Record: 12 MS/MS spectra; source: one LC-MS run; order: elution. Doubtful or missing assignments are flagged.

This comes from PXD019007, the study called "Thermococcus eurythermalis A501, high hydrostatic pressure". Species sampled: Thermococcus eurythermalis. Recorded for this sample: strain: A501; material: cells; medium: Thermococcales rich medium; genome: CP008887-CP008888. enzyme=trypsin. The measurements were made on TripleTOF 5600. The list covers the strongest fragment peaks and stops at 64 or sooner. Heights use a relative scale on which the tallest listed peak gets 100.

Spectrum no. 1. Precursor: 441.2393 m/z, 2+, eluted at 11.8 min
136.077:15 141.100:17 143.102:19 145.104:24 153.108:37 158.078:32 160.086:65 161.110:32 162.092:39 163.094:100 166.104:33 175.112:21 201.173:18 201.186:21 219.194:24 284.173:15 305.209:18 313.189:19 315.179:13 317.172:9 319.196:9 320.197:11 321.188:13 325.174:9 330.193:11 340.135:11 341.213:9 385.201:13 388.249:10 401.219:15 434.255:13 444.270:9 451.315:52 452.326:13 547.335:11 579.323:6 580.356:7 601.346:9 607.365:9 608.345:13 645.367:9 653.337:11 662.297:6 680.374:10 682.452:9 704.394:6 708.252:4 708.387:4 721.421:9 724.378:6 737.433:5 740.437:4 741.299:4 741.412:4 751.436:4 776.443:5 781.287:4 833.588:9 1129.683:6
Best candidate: unknown

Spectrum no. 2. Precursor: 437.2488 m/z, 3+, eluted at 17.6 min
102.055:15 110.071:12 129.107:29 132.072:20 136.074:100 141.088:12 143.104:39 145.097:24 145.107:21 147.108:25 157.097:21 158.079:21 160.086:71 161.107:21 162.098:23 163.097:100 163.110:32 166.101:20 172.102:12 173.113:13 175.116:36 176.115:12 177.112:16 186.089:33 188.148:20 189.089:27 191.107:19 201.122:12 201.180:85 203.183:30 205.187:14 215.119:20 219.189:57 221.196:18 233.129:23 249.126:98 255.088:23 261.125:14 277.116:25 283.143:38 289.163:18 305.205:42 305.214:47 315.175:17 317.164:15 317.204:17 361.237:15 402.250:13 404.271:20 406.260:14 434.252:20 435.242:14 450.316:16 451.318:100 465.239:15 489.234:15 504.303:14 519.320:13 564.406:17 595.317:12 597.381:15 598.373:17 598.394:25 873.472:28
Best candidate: not identified

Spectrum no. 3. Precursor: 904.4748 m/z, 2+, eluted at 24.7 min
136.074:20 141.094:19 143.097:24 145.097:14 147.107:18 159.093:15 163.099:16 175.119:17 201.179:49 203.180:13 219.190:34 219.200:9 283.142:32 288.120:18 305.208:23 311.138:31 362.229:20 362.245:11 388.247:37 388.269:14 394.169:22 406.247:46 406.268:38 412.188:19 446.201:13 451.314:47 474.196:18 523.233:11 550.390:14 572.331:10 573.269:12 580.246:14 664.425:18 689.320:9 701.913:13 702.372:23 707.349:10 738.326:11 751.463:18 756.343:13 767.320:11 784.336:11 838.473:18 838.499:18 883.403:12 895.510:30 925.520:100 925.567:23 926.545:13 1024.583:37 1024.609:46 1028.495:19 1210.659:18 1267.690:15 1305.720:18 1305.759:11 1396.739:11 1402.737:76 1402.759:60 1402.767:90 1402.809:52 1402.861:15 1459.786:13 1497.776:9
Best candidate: no peptide assigned

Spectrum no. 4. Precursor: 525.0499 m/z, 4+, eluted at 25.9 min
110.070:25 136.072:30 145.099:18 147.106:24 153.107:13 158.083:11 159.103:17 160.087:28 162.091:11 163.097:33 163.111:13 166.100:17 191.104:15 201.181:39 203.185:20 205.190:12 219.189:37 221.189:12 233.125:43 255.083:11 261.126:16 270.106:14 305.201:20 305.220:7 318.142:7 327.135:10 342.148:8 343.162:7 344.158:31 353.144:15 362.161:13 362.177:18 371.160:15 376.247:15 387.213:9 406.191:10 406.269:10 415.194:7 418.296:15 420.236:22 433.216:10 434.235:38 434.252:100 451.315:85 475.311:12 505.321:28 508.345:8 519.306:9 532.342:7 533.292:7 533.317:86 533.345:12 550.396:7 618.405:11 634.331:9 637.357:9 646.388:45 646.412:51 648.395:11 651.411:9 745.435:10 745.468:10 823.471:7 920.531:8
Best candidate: (itraq8)-EVLVPYTAPGDTVK(itraq8) (70%) / something else (30%)
Fragment annotation:
110.070 25 unassigned
136.072 30 Imm-Y
145.099 18 unassigned
147.106 24 unassigned
153.107 13 unassigned
158.083 11 unassigned
159.103 17 unassigned
160.087 28 unassigned
162.091 11 unassigned
163.097 33 unassigned
163.111 13 unassigned
166.100 17 unassigned
191.104 15 unassigned
201.181 39 unassigned
203.185 20 unassigned
205.190 12 unassigned
219.189 37 unassigned
221.189 12 unassigned
233.125 43 unassigned
255.083 11 unassigned
261.126 16 unassigned
270.106 14 int PGD
305.201 20 unassigned
305.220 7 unassigned
318.142 7 unassigned
327.135 10 unassigned
342.148 8 unassigned
343.162 7 unassigned
344.158 31 unassigned
353.144 15 unassigned
362.161 13 unassigned
362.177 18 unassigned
371.160 15 unassigned
376.247 15 unassigned
387.213 9 unassigned
406.191 10 unassigned
406.269 10 unassigned
415.194 7 unassigned
418.296 15 unassigned
420.236 22 unassigned
433.216 10 unassigned
434.235 38 unassigned
434.252 100 b(1)
451.315 85 y(1)
475.311 12 unassigned
505.321 28 a(2)
508.345 8 unassigned
519.306 9 unassigned
532.342 7 unassigned
533.292 7 unassigned
533.317 86 b(2)
533.345 12 unassigned
550.396 7 y(2)
618.405 11 a(3)
634.331 9 unassigned
637.357 9 unassigned
646.388 45 unassigned
646.412 51 b(3)
648.395 11 unassigned
651.411 9 unassigned
745.435 10 unassigned
745.468 10 b(4)
823.471 7 y(5)
920.531 8 y(6)

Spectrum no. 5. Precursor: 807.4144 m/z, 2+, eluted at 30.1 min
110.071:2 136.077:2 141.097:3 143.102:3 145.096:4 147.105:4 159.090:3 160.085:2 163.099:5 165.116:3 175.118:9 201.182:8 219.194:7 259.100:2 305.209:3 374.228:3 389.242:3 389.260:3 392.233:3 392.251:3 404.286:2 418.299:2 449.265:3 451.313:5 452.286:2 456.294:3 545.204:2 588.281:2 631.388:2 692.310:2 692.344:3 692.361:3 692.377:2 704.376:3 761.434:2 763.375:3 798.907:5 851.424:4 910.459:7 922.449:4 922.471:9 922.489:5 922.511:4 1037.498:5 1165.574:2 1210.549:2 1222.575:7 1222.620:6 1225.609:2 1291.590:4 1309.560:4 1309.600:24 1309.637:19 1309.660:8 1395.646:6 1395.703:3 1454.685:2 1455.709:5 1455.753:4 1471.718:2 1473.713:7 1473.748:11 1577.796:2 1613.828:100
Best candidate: (itraq8)-VANDFSDAMAIR (25%) / something else (75%)
Fragment annotation:
110.071 2 unassigned
136.077 2 unassigned
141.097 3 unassigned
143.102 3 unassigned
145.096 4 unassigned
147.105 4 unassigned
159.090 3 unassigned
160.085 2 unassigned
163.099 5 unassigned
165.116 3 unassigned
175.118 9 y(1)
201.182 8 unassigned
219.194 7 unassigned
259.100 2 unassigned
305.209 3 unassigned
374.228 3 unassigned
389.242 3 unassigned
389.260 3 unassigned
392.233 3 unassigned
392.251 3 unassigned
404.286 2 b(1)
418.299 2 unassigned
449.265 3 unassigned
451.313 5 unassigned
452.286 2 unassigned
456.294 3 unassigned
545.204 2 unassigned
588.281 2 unassigned
631.388 2 unassigned
692.310 2 unassigned
692.344 3 unassigned
692.361 3 unassigned
692.377 2 unassigned
704.376 3 b(4)
761.434 2 unassigned
763.375 3 y(7)
798.907 5 parent-NH3^2+
851.424 4 unassigned
910.459 7 y(8)
922.449 4 unassigned
922.471 9 unassigned
922.489 5 unassigned
922.511 4 unassigned
1037.498 5 unassigned
1165.574 2 unassigned
1210.549 2 y(11)
1222.575 7 unassigned
1222.620 6 unassigned
1225.609 2 unassigned
1291.590 4 unassigned
1309.560 4 unassigned
1309.600 24 b(10)-NH3
1309.637 19 unassigned
1309.660 8 unassigned
1395.646 6 unassigned
1395.703 3 unassigned
1454.685 2 unassigned
1455.709 5 unassigned
1455.753 4 unassigned
1471.718 2 unassigned
1473.713 7 unassigned
1473.748 11 unassigned
1577.796 2 unassigned
1613.828 100 parent

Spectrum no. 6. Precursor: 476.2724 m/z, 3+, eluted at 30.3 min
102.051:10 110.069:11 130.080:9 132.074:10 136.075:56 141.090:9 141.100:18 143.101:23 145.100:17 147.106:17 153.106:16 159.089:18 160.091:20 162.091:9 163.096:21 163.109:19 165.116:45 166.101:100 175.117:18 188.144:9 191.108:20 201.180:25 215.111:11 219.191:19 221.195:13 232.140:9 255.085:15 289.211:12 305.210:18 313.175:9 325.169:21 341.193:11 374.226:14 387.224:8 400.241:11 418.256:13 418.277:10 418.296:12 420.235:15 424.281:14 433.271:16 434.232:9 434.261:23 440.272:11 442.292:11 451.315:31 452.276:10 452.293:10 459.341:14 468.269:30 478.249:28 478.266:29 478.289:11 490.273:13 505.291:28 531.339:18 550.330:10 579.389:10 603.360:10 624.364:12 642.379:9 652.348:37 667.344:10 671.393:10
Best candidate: no confident match

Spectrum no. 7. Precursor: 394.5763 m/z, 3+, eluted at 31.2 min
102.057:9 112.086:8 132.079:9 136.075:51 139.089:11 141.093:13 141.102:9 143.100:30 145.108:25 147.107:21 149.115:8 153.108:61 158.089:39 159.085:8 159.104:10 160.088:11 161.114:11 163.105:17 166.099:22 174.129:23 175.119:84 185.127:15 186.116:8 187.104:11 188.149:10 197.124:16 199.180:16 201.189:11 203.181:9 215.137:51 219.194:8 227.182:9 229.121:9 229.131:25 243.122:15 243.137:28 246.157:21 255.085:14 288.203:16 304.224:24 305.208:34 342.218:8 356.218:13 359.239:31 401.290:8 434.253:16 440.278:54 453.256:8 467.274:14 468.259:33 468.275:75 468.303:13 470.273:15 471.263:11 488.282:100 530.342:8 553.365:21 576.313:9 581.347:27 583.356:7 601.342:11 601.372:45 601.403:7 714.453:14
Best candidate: (itraq8)-YLIELAR (95%)
Source protein: DUF531 domain-containing protein (TEU_01775, A0A097QRR6)
Fragment annotation:
102.057 9 Imm-E
112.086 8 Imm-R-NH3
132.079 9 unassigned
136.075 51 Imm-Y
139.089 11 unassigned
141.093 13 unassigned
141.102 9 unassigned
143.100 30 unassigned
145.108 25 unassigned
147.107 21 unassigned
149.115 8 unassigned
153.108 61 unassigned
158.089 39 y(1)-NH3
159.085 8 unassigned
159.104 10 unassigned
160.088 11 unassigned
161.114 11 unassigned
163.105 17 unassigned
166.099 22 unassigned
174.129 23 unassigned
175.119 84 y(1)
185.127 15 int LA
186.116 8 unassigned
187.104 11 unassigned
188.149 10 unassigned
197.124 16 unassigned
199.180 16 unassigned
201.189 11 unassigned
203.181 9 unassigned
215.137 51 unassigned
219.194 8 unassigned
227.182 9 unassigned
229.121 9 unassigned
229.131 25 y(2)-NH3
243.122 15 unassigned
243.137 28 unassigned
246.157 21 y(2)
255.085 14 unassigned
288.203 16 unassigned
304.224 24 unassigned
305.208 34 unassigned
342.218 8 y(3)-NH3
356.218 13 int LIE
359.239 31 y(3)
401.290 8 unassigned
434.253 16 unassigned
440.278 54 a(1)
453.256 8 unassigned
467.274 14 unassigned
468.259 33 unassigned
468.275 75 b(1)
468.303 13 unassigned
470.273 15 y(4)-H2O
471.263 11 y(4)-NH3
488.282 100 y(4)
530.342 8 unassigned
553.365 21 a(2)
576.313 9 unassigned
581.347 27 unassigned
583.356 7 y(5)-H2O
601.342 11 unassigned
601.372 45 y(5)
601.403 7 unassigned
714.453 14 y(6)

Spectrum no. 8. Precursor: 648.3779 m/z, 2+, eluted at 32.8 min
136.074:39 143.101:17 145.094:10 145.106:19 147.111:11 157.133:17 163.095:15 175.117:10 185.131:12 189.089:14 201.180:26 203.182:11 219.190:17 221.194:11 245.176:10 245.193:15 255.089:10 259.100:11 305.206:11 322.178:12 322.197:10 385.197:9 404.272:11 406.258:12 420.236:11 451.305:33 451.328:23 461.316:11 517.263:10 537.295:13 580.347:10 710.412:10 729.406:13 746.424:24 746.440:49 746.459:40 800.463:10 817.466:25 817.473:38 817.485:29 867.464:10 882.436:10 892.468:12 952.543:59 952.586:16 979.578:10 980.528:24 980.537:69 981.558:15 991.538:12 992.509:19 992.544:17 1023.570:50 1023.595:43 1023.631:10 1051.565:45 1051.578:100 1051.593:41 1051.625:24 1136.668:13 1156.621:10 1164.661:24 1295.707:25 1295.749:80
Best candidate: not identified

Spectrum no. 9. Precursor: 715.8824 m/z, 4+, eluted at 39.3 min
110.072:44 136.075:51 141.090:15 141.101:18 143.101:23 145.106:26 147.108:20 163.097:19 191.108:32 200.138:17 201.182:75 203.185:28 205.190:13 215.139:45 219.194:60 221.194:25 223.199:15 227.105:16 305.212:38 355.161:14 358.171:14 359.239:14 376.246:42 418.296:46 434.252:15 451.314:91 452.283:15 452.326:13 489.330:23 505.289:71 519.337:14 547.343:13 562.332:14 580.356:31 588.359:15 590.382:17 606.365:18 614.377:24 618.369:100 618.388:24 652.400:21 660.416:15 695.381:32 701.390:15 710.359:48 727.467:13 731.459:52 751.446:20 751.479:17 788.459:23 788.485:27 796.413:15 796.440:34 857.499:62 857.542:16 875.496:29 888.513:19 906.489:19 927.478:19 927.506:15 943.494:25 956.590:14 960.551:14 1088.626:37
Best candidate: unassigned

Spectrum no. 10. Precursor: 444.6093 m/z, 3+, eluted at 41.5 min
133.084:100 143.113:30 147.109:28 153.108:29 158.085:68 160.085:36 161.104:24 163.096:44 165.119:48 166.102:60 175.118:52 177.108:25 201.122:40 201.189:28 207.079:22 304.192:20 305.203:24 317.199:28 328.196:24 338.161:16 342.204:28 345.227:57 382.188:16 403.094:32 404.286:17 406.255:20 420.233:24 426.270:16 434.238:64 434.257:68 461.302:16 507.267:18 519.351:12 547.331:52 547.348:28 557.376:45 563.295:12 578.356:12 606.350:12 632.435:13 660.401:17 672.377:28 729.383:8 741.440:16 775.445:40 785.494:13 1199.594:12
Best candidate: (itraq8)-ELLDLVGLR (65%) / something else (35%)
Fragment annotation:
133.084 100 unassigned
143.113 30 unassigned
147.109 28 unassigned
153.108 29 unassigned
158.085 68 unassigned
160.085 36 unassigned
161.104 24 unassigned
163.096 44 unassigned
165.119 48 unassigned
166.102 60 unassigned
175.118 52 y(1)
177.108 25 unassigned
201.122 40 unassigned
201.189 28 unassigned
207.079 22 unassigned
304.192 20 unassigned
305.203 24 unassigned
317.199 28 unassigned
328.196 24 y(3)-NH3
338.161 16 unassigned
342.204 28 int LLD
345.227 57 y(3)
382.188 16 unassigned
403.094 32 unassigned
404.286 17 unassigned
406.255 20 a(1)
420.233 24 unassigned
426.270 16 unassigned
434.238 64 unassigned
434.257 68 b(1)
461.302 16 unassigned
507.267 18 unassigned
519.351 12 a(2)
547.331 52 b(2)
547.348 28 unassigned
557.376 45 y(5)
563.295 12 unassigned
578.356 12 unassigned
606.350 12 unassigned
632.435 13 a(3)
660.401 17 unassigned
672.377 28 unassigned
729.383 8 unassigned
741.440 16 unassigned
775.445 40 b(4)
785.494 13 y(7)
1199.594 12 unassigned

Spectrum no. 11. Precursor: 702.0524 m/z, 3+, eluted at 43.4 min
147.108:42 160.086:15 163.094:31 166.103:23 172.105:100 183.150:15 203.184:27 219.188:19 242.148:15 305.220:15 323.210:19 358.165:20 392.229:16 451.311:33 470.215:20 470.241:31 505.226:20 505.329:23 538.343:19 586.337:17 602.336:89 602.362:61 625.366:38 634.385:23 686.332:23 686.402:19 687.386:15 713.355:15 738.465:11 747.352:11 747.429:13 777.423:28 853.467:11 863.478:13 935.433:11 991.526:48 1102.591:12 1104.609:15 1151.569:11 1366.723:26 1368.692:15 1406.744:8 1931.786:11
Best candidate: (itraq8)-EVTLDELFDISSK(itraq8) (40%) / something else (60%)
Fragment annotation:
147.108 42 unassigned
160.086 15 unassigned
163.094 31 unassigned
166.103 23 unassigned
172.105 100 unassigned
183.150 15 unassigned
203.184 27 unassigned
219.188 19 unassigned
242.148 15 unassigned
305.220 15 unassigned
323.210 19 unassigned
358.165 20 unassigned
392.229 16 unassigned
451.311 33 y(1)
470.215 20 unassigned
470.241 31 unassigned
505.226 20 unassigned
505.329 23 a(2)
538.343 19 y(2)
586.337 17 unassigned
602.336 89 unassigned
602.362 61 unassigned
625.366 38 unassigned
634.385 23 unassigned
686.332 23 unassigned
686.402 19 unassigned
687.386 15 unassigned
713.355 15 unassigned
738.465 11 y(4)
747.352 11 unassigned
747.429 13 unassigned
777.423 28 y(11)-H2O^2+
853.467 11 unassigned
863.478 13 unassigned
935.433 11 unassigned
991.526 48 b(6)
1102.591 12 unassigned
1104.609 15 b(7)
1151.569 11 unassigned
1366.723 26 b(9)
1368.692 15 unassigned
1406.744 8 unassigned
1931.786 11 unassigned

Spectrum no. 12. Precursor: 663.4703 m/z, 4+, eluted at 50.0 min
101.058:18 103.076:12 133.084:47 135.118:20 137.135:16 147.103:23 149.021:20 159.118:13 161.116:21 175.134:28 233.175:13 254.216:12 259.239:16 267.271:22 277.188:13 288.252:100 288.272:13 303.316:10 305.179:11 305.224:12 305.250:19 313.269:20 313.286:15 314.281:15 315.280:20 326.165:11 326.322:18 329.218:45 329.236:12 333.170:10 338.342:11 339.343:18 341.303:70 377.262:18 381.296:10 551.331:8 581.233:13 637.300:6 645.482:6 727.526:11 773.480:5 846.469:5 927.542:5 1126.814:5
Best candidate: no peptide assigned